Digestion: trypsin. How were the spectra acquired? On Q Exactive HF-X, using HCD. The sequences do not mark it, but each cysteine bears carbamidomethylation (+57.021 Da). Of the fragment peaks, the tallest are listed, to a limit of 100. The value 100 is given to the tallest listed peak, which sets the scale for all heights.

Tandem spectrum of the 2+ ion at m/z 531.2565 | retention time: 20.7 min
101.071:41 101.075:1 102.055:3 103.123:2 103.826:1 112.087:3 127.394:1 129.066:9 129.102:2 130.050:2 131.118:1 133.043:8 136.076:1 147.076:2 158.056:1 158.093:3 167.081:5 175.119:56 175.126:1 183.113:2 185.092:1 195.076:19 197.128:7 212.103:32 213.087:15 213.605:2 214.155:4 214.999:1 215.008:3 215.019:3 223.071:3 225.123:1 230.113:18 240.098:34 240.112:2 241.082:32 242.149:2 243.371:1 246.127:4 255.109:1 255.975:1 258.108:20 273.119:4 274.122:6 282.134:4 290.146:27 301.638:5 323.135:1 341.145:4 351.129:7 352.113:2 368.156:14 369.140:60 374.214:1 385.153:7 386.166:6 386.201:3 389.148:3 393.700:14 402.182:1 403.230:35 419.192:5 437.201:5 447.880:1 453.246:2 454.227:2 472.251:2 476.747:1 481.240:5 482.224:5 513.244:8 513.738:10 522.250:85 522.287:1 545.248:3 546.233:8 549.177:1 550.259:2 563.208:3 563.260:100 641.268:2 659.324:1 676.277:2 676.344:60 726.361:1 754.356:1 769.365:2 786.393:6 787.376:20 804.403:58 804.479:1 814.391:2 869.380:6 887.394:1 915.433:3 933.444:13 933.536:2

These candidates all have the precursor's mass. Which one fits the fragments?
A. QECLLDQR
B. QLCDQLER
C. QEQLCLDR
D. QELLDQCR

Choice C (QEQLCLDR). In terms of matched b and y ions, the counts are 5 for A, 5 for B, 11 for C and 5 for D.

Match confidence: 99%
Fragment ions: 101.071 is a1, 102.055 is imm E, 112.087 is imm R-17, 133.043 is imm C(cam), 158.093 is y1-17, 175.119 is y1, 214.155 is internal QL-28, 230.113 is a2, 240.098 is b2-18, 241.082 is b2-17, 242.149 is internal QL, 246.127 is internal LC-28, 258.108 is b2, 273.119 is y2-17, 274.122 is internal LC, 282.134 is y4^2+, 290.146 is y2, 368.156 is b3-18, 369.140 is b3-17, 386.166 is b3, 386.201 is y3-17, 389.148 is internal CLD, 393.700 is y6-18^2+, 402.182 is internal QLC, 403.230 is y3, 481.240 is b4-18, 482.224 is b4-17, 522.250 is parent-18^2+, 545.248 is y4-18, 546.233 is y4-17, 563.260 is y4, 641.268 is b5-18, 659.324 is y5-17, 676.344 is y5, 754.356 is b6-18, 786.393 is y6-18, 787.376 is y6-17, 804.403 is y6, 869.380 is b7-18, 887.394 is b7, 915.433 is y7-18, 933.444 is y7